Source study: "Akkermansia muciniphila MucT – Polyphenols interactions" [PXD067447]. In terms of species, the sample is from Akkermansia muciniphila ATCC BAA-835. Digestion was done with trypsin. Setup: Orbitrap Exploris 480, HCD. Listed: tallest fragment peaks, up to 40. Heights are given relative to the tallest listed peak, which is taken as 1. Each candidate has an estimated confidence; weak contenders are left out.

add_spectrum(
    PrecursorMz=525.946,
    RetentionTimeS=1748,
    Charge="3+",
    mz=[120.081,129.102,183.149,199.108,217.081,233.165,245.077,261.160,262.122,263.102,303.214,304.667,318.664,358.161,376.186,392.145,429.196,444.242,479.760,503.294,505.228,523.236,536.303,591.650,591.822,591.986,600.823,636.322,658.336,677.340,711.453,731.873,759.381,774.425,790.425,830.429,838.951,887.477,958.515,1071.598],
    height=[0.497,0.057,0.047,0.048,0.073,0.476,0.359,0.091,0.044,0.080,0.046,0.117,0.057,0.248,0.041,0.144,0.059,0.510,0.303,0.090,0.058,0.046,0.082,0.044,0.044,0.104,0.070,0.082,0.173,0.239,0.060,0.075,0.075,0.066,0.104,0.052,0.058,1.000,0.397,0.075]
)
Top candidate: LFDEIAPLC(pam)AERK (likely, 75%)
Neutral mass: 1574.816 Da
Marked peaks: {"120.081": "imm F", "129.102": "y1-H2O", "217.081": "internal DE-CO", "233.165": "a2", "245.077": "internal DE", "261.160": "b2", "263.102": "internal FD", "303.214": "y2", "358.161": "internal DEI", "376.186": "b3", "392.145": "internal FDE", "429.196": "internal DEIA", "444.242": "y7++", "479.760": "y8++", "503.294": "y4", "505.228": "b4", "536.303": "y9++", "591.822": "y10-H2O++", "600.823": "y10++", "658.336": "y11++", "677.340": "y5", "731.873": "y12++", "790.425": "y6", "887.477": "y7", "958.515": "y8", "1071.598": "y9"}